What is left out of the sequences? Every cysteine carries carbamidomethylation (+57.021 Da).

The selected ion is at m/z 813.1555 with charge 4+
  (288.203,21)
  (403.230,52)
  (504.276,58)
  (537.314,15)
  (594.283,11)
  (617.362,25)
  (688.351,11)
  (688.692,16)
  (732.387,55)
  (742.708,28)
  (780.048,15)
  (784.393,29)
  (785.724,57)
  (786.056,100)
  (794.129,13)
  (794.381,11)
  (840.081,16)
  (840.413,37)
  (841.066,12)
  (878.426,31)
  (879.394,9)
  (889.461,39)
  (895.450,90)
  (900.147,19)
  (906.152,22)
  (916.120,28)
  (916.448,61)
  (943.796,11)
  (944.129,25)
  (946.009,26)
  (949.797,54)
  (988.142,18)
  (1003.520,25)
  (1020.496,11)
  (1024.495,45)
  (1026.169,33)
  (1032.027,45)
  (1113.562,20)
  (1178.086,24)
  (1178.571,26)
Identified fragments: 288.203 -> y2 +LR, 403.230 -> y3 +D, 504.276 -> y4 +T, 617.362 -> y5 +I, 732.387 -> y6 +D, 895.450 -> y7 +Y, 1024.495 -> y8 +E, 594.283 -> y9^2+ +Y, 784.393 -> b15^2+, 889.461 -> b17^2+ +PI, 946.009 -> b18^2+ +L, 1003.520 -> b19^2+ +D, 1032.027 -> b20^2+ +G, 688.351 -> b20^3+, 1113.562 -> b21^2+ +Y, 742.708 -> b21^3+, 1178.086 -> b22^2+ +E, 785.724 -> b22^3+, 840.081 -> b23^3+ +Y, 878.426 -> b24^3+ +D, 916.120 -> b25^3+ +I, 949.797 -> b26^3+ +T, 988.142 -> b27^3+ +D, 688.692 -> b20^3+ 13C, 786.056 -> b22^3+ 13C, 840.413 -> b23^3+ 13C, 916.448 -> b25^3+ 13C
Assignment: VQGHNSSGTLSIRETPILDGYEYDITDLR [0.90]
Bonds covered: 12 of 28
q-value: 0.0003
Protein match: Astrotactin-1 (Astn1, Q61137)
Position in protein: 222-250
Taxon: Mus musculus

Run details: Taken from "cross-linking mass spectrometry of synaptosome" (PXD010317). Sample origin: Mus musculus. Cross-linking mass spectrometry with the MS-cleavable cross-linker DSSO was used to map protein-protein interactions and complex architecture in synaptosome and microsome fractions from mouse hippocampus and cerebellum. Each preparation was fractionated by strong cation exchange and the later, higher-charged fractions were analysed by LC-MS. The protease here was trypsin. Which instrument and fragmentation? LTQ Orbitrap Elite and CID.